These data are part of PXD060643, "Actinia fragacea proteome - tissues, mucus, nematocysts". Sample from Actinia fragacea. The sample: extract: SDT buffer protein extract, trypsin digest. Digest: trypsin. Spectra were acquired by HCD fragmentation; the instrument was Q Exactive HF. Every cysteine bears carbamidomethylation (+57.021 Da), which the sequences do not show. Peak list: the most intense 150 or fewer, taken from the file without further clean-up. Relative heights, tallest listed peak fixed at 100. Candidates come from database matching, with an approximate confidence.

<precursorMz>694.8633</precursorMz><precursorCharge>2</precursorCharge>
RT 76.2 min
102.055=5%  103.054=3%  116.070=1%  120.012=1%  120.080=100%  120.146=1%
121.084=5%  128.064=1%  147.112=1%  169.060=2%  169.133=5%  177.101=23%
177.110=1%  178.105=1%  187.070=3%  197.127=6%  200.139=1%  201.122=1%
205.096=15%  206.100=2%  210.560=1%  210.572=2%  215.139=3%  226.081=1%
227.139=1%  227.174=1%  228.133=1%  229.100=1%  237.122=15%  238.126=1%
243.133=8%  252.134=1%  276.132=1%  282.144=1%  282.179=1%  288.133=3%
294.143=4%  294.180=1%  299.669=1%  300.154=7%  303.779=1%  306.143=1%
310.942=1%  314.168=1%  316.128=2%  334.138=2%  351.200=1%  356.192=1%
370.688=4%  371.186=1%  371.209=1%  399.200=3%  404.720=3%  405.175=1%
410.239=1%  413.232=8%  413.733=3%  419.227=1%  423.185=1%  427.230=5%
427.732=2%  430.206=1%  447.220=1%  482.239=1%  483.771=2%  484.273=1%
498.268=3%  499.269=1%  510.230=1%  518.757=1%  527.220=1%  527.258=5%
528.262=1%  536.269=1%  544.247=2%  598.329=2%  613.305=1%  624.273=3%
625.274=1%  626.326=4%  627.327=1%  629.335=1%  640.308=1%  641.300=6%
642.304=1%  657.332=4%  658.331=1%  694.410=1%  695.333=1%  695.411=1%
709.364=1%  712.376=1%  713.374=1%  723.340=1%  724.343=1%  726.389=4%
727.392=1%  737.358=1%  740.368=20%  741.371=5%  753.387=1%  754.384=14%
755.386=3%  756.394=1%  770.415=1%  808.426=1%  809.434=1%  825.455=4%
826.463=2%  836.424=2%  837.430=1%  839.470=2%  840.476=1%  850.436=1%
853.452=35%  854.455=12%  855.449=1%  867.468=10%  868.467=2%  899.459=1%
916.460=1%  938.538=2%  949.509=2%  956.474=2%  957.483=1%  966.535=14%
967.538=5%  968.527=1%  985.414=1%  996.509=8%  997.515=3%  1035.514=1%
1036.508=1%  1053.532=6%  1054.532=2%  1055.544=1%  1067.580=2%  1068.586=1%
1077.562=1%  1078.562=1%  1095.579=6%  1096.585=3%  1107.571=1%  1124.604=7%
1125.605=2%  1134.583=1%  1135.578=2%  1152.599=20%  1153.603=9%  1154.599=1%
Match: VPPGFQNILEGFA
Confidence: very high
Modifications: none
Theoretical neutral mass: 1387.7136 Da
Precursor error: -1.1 ppm
Matched intensity: 75%
Backbone bonds with an ion: 10 of 12
Observed mass: 1387.712 Da
Peptide ends: one end was not made by the enzyme
Order not shown by the fragments: V1-P2, F12-A13
Ion assignments:
237.122,y2
294.143,y3
423.185,y4
536.269,y5
197.127,b2
294.180,b3
351.200,b4
498.268,b5
626.326,b6
740.368,b7
853.452,b8
966.535,b9
1095.579,b10
1152.599,b11
276.132,y3-H2O
405.175,y4-H2O
723.340,b7-NH3
836.424,b8-NH3
949.509,b9-NH3
1077.562,b10-H2O
1134.583,b11-H2O
1135.578,b11-NH3
169.133,a2
598.329,a6
712.376,a7
825.455,a8
938.538,a9
1067.580,a10
1124.604,a11
169.060,internal EG-H2O
177.101,internal GF-CO
187.070,internal EG
200.139,internal NI-CO
205.096,internal GF
215.139,internal LE-CO
227.174,internal IL
228.133,internal NI
243.133,internal LE
252.134,internal PPG
282.144,internal LEG-H2O
300.154,internal LEG
316.128,internal EGF-H2O
334.138,internal EGF
356.192,internal QNI
399.200,internal PPGF
430.206,internal PGFQ
447.220,internal LEGF
527.258,internal PPGFQ
544.247,internal PGFQN
641.300,internal PPGFQN
657.332,internal PGFQNI
102.055,imm. E
120.080,imm. F
121.084,imm. F isotope
178.105,internal GF-CO isotope
206.100,internal GF isotope
238.126,y2 isotope
499.269,b5 isotope
528.262,internal PPGFQ isotope
627.327,b6 isotope
642.304,internal PPGFQN isotope
658.331,internal PGFQNI isotope
713.374,a7 isotope
724.343,b7-NH3 isotope
741.371,b7 isotope
826.463,a8 isotope
837.430,b8-NH3 isotope
854.455,b8 isotope
967.538,b9 isotope
1068.586,a10 isotope
1078.562,b10-H2O isotope
1096.585,b10 isotope
1125.605,a11 isotope
1153.603,b11 isotope
1154.599,b11 2nd isotope